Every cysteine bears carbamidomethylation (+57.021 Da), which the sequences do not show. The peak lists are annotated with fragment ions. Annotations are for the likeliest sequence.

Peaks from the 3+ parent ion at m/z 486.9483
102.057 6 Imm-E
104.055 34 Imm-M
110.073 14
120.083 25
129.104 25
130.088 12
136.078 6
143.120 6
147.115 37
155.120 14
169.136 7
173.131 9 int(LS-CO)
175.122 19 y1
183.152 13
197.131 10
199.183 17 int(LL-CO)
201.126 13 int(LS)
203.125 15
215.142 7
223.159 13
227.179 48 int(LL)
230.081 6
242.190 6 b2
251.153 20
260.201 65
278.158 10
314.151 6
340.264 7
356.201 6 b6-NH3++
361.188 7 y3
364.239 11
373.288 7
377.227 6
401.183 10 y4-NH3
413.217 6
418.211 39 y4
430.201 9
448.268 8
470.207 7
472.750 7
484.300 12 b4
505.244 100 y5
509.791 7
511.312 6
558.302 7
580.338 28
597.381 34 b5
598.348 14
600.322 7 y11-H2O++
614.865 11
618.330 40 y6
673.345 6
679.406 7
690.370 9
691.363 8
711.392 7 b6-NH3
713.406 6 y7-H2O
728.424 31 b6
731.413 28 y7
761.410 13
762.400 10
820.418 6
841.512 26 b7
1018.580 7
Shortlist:
1) KLQNLMLLSGGER | firm, 99%
Modified residues: none
Formula: C62H111N19O19S
Monoisotopic mass: 1457.8024 Da
Explained intensity: 50%
Bond coverage: 9 of 12
Protein's organism: Brochothrix thermosphacta
Order not shown by the fragments: K1-L2, Q3-N4, G11-E12

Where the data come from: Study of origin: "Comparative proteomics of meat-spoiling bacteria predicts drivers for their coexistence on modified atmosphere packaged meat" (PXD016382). Sample details: material: bacterial cells; medium: meat simulation medium; time: exponential growth phase. Proteins were cut into peptides with trypsin. Tandem mass spectra were obtained on Q Exactive HF-X by means of HCD fragmentation.